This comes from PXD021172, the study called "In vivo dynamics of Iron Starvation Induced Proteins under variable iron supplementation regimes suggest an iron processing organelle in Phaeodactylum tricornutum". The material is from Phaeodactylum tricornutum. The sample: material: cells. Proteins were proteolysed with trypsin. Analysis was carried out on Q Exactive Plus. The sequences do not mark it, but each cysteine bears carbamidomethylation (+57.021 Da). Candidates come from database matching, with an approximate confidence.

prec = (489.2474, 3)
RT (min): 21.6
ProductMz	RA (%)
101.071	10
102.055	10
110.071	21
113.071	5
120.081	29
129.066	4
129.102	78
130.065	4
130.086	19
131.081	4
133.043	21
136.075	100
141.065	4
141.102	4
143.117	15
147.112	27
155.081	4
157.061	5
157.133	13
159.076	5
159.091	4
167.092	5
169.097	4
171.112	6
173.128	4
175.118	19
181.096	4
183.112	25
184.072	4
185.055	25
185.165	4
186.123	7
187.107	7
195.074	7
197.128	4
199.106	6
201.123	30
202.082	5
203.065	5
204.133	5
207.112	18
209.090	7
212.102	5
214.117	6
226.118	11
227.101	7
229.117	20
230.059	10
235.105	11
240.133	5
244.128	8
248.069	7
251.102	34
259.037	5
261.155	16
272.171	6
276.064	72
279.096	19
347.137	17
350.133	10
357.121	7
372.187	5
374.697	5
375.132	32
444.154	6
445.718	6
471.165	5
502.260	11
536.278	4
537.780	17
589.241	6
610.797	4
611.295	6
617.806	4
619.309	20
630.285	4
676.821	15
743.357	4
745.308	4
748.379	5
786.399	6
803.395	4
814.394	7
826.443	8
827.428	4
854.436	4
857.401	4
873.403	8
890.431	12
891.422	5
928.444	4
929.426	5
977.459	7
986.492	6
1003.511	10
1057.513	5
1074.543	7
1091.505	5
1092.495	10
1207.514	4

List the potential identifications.
* LDYALSREQENK [high]

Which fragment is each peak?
[(147.112, "y1"), (261.155, "y2"), (131.081, "y2^2"), (803.395, "y6"), (890.431, "y7"), (445.718, "y7^2"), (1003.511, "y8"), (502.260, "y8^2"), (1074.543, "y9"), (537.780, "y9^2"), (619.309, "y10^2"), (676.821, "y11^2"), (229.117, "b2"), (129.102, "y1-18"), (130.086, "y1-17"), (244.128, "y2-17"), (372.187, "y3-18"), (873.403, "y7-17"), (986.492, "y8-17"), (1057.513, "y9-17"), (610.797, "y10-17^2"), (201.123, "a2"), (350.133, "int. DYA"), (101.071, "immonium Q"), (102.055, "immonium E"), (136.075, "immonium Y"), (611.295, "y10-17^2+i")]

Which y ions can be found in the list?
y1, y2, y6, y7, y8, y9, y10 and y11.

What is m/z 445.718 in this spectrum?
The ion observed at m/z 445.718 is y7^2. It represents the last 7 residues (SREQENK), charge 2+.

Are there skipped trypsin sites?
The count is 1, after R7.

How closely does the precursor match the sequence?
Theoretical m/z 489.2476; mass error -0.3 ppm.